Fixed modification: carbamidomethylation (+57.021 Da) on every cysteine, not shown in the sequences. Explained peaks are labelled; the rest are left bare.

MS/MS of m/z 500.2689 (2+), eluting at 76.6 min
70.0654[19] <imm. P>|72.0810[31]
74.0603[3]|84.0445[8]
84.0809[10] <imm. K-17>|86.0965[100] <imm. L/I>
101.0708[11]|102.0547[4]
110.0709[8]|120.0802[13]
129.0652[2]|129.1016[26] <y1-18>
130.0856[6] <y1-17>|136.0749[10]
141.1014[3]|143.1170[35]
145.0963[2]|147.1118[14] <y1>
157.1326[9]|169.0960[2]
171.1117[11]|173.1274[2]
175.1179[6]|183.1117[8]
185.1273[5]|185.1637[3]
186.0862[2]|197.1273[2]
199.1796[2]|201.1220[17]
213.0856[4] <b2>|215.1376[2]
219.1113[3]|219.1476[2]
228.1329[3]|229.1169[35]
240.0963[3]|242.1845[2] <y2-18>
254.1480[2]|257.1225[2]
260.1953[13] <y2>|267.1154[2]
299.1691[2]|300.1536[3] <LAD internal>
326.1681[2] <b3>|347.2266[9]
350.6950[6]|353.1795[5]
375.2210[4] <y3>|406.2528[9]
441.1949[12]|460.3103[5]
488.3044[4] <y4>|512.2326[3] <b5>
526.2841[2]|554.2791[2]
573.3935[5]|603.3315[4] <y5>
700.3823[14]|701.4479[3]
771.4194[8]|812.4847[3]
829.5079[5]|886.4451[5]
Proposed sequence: DPLADLDLK
Confidence: 75%
Close rivals: DIPADILDK (10%)
Observed mass: 998.523 Da
Looks chimeric with: AVQQLLSLK (2+, m/z 500.31): b2 171.1117; b3 299.1691; y3 347.2266; y4 460.3103; y5 573.3935; y6 701.4479; y7 829.5079

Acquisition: Species sampled: Sparus aurata. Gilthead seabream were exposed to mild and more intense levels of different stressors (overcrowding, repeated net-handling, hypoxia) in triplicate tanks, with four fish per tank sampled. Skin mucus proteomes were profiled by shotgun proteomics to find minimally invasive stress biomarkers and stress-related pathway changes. Proteins were cut into peptides with trypsin. The data come from Q Exactive.